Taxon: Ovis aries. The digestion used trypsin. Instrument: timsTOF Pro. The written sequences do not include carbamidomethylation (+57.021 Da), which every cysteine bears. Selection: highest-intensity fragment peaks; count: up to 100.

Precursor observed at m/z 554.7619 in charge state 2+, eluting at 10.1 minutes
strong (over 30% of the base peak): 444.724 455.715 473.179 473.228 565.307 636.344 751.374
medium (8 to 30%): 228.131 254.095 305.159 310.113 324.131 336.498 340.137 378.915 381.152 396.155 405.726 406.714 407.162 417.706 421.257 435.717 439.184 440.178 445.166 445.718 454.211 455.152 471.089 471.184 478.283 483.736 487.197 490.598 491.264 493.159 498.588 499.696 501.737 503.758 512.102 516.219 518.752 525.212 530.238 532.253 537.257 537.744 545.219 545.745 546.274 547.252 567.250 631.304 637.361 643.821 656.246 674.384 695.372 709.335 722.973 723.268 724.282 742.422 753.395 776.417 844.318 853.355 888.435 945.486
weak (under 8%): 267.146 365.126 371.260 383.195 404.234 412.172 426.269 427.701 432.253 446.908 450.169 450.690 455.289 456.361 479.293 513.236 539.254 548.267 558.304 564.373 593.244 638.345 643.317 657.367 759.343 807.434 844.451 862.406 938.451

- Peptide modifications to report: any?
  No, nothing to report.

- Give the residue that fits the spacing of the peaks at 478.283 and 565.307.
  Between the peaks lies a gap of 87.024, matching serine (S), for which the residue mass is 87.032.

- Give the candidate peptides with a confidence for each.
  {"YGHDASGVFR": "confident"}

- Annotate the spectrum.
  305.159  y2-NH3
310.113  internal GHD
324.131  internal HDA
340.137  b3-H2O
381.152  internal GHDA
404.234  y3-NH3
421.257  y3
435.717  y8-H2O 2+
444.724  y8 2+
473.179  b4
473.228  y9 2+
478.283  y4
565.307  y5
636.344  y6
751.374  y7
888.435  y8

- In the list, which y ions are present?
  y3, y4, y5, y6, y7, y8 and y9.

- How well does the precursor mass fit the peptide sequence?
  Using the theoretical m/z of 554.7622, one obtains an error of -0.5 ppm.